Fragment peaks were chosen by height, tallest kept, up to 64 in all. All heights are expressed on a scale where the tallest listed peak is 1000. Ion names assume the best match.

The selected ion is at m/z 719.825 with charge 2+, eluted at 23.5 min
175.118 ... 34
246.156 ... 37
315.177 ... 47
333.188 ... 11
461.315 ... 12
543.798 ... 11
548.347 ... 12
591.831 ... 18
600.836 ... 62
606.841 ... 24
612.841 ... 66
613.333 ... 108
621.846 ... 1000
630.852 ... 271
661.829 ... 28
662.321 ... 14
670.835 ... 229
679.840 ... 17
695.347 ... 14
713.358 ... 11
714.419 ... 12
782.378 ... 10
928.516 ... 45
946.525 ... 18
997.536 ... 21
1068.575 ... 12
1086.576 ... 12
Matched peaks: y1 175.118, y2 246.156, b1 461.315, y3-H3PO4 315.177, y7-H3PO4 713.358, b4-H3PO4 714.419, b6-H3PO4 928.516, precursor-H3PO4++ 670.835
Likeliest peptide: [+304.2071]-RS[+79.9663]PSVDS[+79.9663]AR
ID confidence: more likely than not, 75%
Could also be: [+304.2071]-RSPS[+79.9663]VDS[+79.9663]AR [less likely, 20%]
The doubt is over which residue is modified.
Protein match: Splicing regulator ARVCF (ARVCF, O00192)

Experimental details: The sample derives from Homo sapiens. Conditions of this sample: run type: fraction series; extract: Fe-NTA phosphopeptide enrichment; fraction: 7. Cleaved with trypsin. Spectra were acquired by HCD fragmentation; the instrument was Orbitrap Ascend.